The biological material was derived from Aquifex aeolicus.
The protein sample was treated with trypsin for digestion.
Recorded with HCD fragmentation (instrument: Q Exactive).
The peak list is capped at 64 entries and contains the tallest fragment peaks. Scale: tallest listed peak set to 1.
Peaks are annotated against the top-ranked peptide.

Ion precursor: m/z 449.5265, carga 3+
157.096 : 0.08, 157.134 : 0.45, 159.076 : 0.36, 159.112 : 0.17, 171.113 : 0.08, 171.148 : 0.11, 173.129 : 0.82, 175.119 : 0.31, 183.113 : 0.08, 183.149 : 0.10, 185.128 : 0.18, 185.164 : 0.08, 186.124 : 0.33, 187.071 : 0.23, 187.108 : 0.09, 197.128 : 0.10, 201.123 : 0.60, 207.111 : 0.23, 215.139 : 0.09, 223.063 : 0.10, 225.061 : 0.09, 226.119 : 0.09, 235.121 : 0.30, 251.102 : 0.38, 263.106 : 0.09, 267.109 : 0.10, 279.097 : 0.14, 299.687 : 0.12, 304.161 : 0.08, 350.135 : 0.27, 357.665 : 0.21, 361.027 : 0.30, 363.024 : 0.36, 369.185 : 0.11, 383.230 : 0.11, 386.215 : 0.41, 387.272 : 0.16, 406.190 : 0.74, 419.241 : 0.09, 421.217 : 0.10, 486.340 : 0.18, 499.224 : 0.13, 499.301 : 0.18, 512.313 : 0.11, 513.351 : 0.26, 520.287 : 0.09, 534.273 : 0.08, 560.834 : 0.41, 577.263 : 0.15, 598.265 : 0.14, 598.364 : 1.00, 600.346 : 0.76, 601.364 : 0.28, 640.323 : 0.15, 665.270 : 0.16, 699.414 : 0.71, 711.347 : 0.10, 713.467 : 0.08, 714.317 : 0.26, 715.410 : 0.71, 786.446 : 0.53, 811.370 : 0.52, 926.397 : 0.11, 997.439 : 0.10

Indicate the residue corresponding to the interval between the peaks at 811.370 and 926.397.
Subtraction gives 115.027, which matches the residue mass of aspartate (D) (115.027).

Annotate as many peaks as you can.
- 577.263: y4
- 714.317: y5 +H
- 357.665: y5++
- 811.370: y6 +P
- 406.190: y6++
- 926.397: y7 +D
- 997.439: y8 +A
- 499.224: y8++
- 187.071: b2 +AD
- 350.135: b3 +Y
- 159.076: a2

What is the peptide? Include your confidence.
ADYADPHEWDK
Est. probability: 0.99
Competing matches: none found

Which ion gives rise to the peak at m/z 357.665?
The m/z 357.665 peak is y5++, meaning the last 5 residues (HEWDK), charge 2+.

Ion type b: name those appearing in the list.
b2 and b3.

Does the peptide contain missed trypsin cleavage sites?
Zero missed sites.

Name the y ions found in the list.
y4, y5, y6, y7 and y8.